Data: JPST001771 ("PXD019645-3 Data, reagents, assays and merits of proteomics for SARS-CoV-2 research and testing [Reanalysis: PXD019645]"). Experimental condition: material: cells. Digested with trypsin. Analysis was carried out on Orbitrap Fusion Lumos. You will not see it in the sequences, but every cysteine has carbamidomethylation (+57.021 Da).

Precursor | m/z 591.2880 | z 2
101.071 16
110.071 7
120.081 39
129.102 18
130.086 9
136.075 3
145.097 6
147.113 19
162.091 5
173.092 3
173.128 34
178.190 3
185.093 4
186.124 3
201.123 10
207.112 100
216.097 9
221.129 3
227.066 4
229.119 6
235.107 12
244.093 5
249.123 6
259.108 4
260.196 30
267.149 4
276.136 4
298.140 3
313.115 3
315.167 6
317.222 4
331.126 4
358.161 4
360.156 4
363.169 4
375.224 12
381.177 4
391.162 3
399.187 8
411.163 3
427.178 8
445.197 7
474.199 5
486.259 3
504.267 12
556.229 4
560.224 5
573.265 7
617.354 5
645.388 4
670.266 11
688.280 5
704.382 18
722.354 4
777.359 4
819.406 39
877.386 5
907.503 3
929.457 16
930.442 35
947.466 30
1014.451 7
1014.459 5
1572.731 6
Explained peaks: 147.113 is y1 +K; 260.196 is y2 +I; 375.224 is y3 +D; 504.267 is y4 +E; 617.354 is y5 +L; 704.382 is y6 +S; 819.406 is y7 +D; 947.466 is y8 +Q; 235.107 is b2 +SF; 363.169 is b3 +Q; 129.102 is y1-H2O; 130.086 is y1-NH3; 486.259 is y4-H2O; 929.457 is y8-H2O; 930.442 is y8-NH3; 207.112 is a2; 173.128 is int(SL-CO); 201.123 is int(SL); 216.097 is int(QD-CO); 229.119 is int(DI); 244.093 is int(QD); 276.136 is int(FQ); 313.115 is int(QDS-H2O); 331.126 is int(QDS); 358.161 is int(LED); 391.162 is int(FQD); 101.071 is Q immonium; 120.081 is F immonium
Best match: SFQDSLEDIK (prob. 0.99)
Molecular formula: C51H80N12O20
Theoretical neutral mass: 1180.5612 Da
Cleavages seen: 8 of 9
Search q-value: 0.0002
Neutral mass: 1180.561 Da